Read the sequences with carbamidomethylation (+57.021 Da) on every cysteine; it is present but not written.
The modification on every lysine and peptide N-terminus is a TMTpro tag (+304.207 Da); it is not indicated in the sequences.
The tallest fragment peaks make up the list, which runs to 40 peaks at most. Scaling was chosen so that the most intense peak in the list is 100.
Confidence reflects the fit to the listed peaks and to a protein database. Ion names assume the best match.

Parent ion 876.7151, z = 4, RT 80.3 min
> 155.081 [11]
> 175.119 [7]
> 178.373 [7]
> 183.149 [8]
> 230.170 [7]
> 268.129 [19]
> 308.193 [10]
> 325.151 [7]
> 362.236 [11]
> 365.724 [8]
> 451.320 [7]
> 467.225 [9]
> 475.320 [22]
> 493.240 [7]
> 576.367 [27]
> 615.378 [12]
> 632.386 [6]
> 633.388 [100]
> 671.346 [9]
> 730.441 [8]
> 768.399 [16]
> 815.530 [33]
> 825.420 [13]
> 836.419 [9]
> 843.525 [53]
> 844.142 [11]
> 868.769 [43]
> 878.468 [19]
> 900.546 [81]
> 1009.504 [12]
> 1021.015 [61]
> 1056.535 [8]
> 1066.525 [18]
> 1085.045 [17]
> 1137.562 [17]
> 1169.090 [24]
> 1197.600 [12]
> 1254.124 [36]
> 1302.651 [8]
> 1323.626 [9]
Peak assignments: 175.119 is y1 +R; 671.346 is y7; 768.399 is y8 +P; 825.420 is y9 +G; 1009.504 is y11 +PS; 1066.525 is y12 +G; 1137.562 is y13 +A; 1323.626 is y15 +GE; 878.468 is y16++ +K; 1021.015 is y19++ +P[Oxidation]GD; 1056.535 is y20++ +A; 1085.045 is y21++ +G; 1169.090 is y23++ +PA; 1197.600 is y24++ +G; 1254.124 is y25++ +P[Oxidation]; 836.419 is y25+++; 1302.651 is y26++ +P; 868.769 is y26+++; 362.236 is b1 +G; 475.320 is b2 +L; 576.367 is b3 +T; 633.388 is b4 +G; 730.441 is b5 +P; 843.525 is b6 +I; 900.546 is b7 +G; 615.378 is b4-H2O; 815.530 is a6; 155.081 is int. GP; 268.129 is int. GPP[Oxidation]; 325.151 is int. GPP[Oxidation]G; 467.225 is int. P[Oxidation]GPAGA; 493.240 is int. PP[Oxidation]GPAG
Leading candidate: GLTGPIGPP[Oxidation]GPAGAP[Oxidation]GDKGEAGPSGPP[Oxidation]GPTGAR
Confidence: 0.65
Observed mass: 3502.831 Da

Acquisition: Taxon: Mus musculus. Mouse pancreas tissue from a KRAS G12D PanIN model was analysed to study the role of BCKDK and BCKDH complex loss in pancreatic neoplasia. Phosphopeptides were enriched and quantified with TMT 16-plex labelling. Experimental condition: material: pancreas tissue; extract: phosphopeptide enrichment (Fe-NTA). Enzyme: trypsin. Tandem mass spectra were obtained on Orbitrap Fusion Lumos by means of HCD fragmentation.